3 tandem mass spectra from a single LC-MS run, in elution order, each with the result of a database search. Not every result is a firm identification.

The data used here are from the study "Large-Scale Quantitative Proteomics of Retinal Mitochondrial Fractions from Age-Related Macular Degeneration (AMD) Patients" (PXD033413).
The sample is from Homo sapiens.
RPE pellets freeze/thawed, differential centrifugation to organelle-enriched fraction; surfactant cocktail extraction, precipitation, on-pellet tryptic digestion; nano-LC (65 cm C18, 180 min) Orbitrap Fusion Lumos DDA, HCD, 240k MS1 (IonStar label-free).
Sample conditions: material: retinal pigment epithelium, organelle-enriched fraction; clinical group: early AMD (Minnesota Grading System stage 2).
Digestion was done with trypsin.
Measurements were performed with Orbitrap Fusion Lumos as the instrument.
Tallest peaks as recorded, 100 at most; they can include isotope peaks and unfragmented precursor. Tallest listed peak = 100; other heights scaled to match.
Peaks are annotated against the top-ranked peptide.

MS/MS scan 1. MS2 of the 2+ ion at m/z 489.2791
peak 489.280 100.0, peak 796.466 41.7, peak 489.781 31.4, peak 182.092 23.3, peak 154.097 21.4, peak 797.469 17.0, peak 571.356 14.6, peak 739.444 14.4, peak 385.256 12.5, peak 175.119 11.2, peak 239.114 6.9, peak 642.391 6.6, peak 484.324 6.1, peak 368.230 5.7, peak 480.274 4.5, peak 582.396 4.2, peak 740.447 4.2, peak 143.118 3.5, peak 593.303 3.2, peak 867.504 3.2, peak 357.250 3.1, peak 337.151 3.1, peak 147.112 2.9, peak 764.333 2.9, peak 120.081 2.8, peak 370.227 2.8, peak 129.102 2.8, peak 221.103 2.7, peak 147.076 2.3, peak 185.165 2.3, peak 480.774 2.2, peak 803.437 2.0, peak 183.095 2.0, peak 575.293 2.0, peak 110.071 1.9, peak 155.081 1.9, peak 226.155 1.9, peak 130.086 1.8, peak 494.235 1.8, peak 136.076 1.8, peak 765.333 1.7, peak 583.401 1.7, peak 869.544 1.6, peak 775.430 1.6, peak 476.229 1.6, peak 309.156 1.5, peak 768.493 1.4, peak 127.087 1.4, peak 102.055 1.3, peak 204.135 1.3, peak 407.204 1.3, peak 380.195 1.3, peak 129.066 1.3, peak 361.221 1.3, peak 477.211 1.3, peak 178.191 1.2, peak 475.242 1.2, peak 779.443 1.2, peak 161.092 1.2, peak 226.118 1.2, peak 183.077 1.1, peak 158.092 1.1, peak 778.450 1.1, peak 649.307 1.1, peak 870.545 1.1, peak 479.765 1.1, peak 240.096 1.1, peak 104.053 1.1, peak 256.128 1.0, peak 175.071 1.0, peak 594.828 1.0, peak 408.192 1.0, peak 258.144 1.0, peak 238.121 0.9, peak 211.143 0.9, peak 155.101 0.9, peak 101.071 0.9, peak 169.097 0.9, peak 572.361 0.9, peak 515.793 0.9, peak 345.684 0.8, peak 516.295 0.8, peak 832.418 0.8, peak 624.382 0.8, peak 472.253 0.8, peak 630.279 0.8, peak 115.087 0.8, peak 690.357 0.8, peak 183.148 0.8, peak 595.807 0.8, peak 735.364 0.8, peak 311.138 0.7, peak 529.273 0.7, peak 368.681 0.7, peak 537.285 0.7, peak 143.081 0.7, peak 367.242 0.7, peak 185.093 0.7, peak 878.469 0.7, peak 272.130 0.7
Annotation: none
Candidate: unassigned

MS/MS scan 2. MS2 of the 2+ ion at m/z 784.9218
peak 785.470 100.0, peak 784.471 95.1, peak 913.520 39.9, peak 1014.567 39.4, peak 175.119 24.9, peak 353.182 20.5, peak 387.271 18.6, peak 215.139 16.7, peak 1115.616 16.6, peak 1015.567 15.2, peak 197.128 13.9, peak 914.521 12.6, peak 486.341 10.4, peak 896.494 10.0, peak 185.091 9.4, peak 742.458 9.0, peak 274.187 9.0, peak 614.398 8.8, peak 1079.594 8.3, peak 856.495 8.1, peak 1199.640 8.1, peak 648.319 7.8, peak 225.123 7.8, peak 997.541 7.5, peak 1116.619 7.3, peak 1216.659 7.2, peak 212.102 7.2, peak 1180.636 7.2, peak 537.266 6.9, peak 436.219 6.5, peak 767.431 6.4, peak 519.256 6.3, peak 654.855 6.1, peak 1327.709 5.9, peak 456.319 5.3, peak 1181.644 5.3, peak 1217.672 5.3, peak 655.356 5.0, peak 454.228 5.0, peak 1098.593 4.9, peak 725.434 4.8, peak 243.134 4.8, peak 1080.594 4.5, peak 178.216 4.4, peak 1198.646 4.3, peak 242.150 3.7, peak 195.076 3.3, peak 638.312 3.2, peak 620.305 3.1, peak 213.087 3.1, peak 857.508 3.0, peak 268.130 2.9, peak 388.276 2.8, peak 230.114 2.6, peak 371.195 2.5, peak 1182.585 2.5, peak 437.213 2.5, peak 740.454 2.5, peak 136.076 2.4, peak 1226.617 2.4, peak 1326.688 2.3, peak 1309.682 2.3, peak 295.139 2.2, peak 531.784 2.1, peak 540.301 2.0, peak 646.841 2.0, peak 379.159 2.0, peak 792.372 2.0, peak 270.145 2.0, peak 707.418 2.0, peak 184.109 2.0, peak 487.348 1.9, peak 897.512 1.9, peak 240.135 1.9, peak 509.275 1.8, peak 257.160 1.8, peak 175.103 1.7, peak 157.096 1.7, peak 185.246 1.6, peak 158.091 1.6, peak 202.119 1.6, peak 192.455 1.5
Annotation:
- y8, 913.52
- y9, 1014.57
- y1, 175.12
- b3-H2O, 353.18
- y3, 387.27
- a2, 215.14
- y10, 1115.62
- y9 iso1, 1015.57
- y8 iso1, 914.52
- y4, 486.34
- y8-NH3, 896.49
- internal T[-18.0106]T, 185.09
- y6, 742.46
- y2, 274.19
- y5, 614.40
- y7, 856.50
- b2-H2O, 225.12
- y9-NH3, 997.54
- y10 iso1, 1116.62
- internal QT[-18.0106], 212.10
- y11-H2O, 1180.64
- b5-H2O, 537.27
- b4-H2O, 436.22
- y12-H2O^2+, 654.86
- y11-H2O iso1, 1181.64
- y12-H2O^2+ iso1, 655.36
- b4, 454.23
- y10-NH3, 1098.59
- y6-NH3, 725.43
- b2, 243.13
- y11, 1198.65
- internal IQ, 242.15
- b6-H2O, 638.31
- y3 iso1, 388.28
- b3, 371.20
- b11, 1182.59
- y12-NH3, 1309.68
- internal QT[-18.0106]-CO, 184.11
- y4 iso1, 487.35
- y2-NH3, 257.16
- internal T[-18.0106]T-CO, 157.10
- y1-NH3, 158.09
Candidate: EIQT[-18.0106]TTGNQQVLVR - 80%

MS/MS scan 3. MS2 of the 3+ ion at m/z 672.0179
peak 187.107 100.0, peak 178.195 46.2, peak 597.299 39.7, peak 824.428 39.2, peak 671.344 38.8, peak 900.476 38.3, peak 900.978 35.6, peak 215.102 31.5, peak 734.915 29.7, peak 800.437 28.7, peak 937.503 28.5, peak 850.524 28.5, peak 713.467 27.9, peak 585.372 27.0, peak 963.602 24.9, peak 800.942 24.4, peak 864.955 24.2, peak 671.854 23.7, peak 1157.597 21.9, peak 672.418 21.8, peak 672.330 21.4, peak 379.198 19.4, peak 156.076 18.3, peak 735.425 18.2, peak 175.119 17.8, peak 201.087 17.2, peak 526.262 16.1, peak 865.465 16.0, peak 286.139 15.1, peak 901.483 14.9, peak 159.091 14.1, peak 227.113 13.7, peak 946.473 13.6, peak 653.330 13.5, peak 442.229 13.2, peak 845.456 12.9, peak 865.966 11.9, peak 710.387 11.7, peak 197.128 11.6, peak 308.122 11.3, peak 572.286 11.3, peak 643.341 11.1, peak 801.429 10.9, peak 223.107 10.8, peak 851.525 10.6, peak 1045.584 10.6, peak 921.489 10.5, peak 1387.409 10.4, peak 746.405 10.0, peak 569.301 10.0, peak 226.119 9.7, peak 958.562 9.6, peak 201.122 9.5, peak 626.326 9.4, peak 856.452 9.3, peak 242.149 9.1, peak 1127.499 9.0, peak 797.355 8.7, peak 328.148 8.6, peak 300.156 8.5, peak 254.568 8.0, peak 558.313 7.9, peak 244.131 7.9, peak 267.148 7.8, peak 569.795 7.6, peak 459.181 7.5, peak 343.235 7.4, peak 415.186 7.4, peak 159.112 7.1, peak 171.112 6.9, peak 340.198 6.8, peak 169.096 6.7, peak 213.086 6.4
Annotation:
- a2, 187.11
- y15^2+, 900.48
- y15^2+ iso1, 900.98
- b2, 215.10
- y12^2+, 734.92
- y13^2+, 800.44
- y7, 850.52
- y6, 713.47
- y5, 585.37
- y8, 963.60
- y13^2+ iso1, 800.94
- y14^2+, 864.96
- y1, 175.12
- b3, 286.14
- y15^2+ iso2, 901.48
- y7 iso1, 851.53
- y14-NH3^2+, 856.45
- internal VAE, 300.16
- b4, 415.19
Candidate: DVAEMYDNILHKPLSLR - 99%
Calculated mass: 2013.0353 Da | Precursor error: -1.7 ppm | Matched intensity: 40% | From protein: Serine/threonine-protein kinase Sgk3 (SGK3, Q96BR1) | Position in protein: 365-381